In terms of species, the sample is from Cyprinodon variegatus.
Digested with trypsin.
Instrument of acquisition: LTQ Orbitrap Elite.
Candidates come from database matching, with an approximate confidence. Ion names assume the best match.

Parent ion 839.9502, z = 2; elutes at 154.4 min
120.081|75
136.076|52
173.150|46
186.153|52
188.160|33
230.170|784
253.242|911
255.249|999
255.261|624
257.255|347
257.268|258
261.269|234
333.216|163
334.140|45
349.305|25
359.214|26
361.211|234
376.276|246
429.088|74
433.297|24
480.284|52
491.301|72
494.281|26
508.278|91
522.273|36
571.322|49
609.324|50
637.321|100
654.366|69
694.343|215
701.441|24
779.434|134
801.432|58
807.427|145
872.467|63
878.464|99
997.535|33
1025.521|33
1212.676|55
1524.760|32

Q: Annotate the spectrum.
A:
ion	m/z
y1 +K[TMT6plex]	376.276
y2 +D	491.301
y3 +Y	654.366
y4 +F	801.432
y5 +A	872.467
b1 +[TMT6plex]-M	361.211
b2 +F	508.278
b3 +E	637.321
b4 +G	694.343
b5 +L	807.427
b6 +A	878.464
a1	333.216
a2	480.284
a3	609.324
a5	779.434
int FEG	334.140
imm. F	120.081
imm. Y	136.076
tag ion	230.170

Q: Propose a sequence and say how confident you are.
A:
* [TMT6plex]-MFEGLAFYDK[TMT6plex] - 0.99

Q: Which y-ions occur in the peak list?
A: y1, y2, y3, y4 and y5.

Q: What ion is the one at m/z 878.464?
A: m/z 878.464: b6, the first 6 residues (MFEGLA), charge 1+.